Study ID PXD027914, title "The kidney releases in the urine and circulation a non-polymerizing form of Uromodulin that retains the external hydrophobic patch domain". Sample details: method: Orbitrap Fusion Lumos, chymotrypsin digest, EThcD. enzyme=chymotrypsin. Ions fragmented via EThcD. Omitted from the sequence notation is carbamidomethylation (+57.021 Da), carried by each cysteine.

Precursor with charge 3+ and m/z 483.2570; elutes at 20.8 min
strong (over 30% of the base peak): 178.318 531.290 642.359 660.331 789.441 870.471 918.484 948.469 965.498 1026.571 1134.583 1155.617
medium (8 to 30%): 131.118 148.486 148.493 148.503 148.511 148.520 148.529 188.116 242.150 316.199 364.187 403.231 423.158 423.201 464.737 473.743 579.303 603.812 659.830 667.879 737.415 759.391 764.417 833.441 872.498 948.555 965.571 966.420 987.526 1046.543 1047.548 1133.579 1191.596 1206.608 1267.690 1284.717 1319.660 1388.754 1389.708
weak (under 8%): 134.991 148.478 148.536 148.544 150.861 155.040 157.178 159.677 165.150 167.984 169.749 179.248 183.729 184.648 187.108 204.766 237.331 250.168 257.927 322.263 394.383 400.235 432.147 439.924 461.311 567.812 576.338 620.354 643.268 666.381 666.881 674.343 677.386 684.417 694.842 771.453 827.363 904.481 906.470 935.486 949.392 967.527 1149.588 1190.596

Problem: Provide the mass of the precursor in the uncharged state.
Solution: 1446.749 Da = 3 × (m/z − 1.00728).

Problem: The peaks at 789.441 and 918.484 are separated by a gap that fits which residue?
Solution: The peaks are 129.043 apart, matching glutamate (E) with residue mass 129.043.

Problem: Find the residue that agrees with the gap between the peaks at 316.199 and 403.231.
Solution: The interval measures 87.032 and matches serine (S), residue mass 87.032.

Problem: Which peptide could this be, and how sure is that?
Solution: LQGSQELPREKY
Probability: 99%

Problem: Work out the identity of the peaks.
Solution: c1 = 131.118 | b2 = 242.150 | c3 = 316.199 | c4 = 403.231 | z3 = 423.201 | c5 = 531.290 | z4 = 579.303 | y10++ = 603.812 | c11++ = 642.359 | z11++ = 659.830 | c6 = 660.331 | z6 = 789.441 | c8 = 870.471 | z7 = 918.484 | c9 = 1026.571 | z8 = 1046.543 | z8+H = 1047.548 | z9 = 1133.579 | z9+H = 1134.583 | y9 = 1149.588 | c10 = 1155.617 | z10 = 1190.596 | z10+H = 1191.596 | y10 = 1206.608 | z11+H = 1319.660

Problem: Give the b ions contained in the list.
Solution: b2.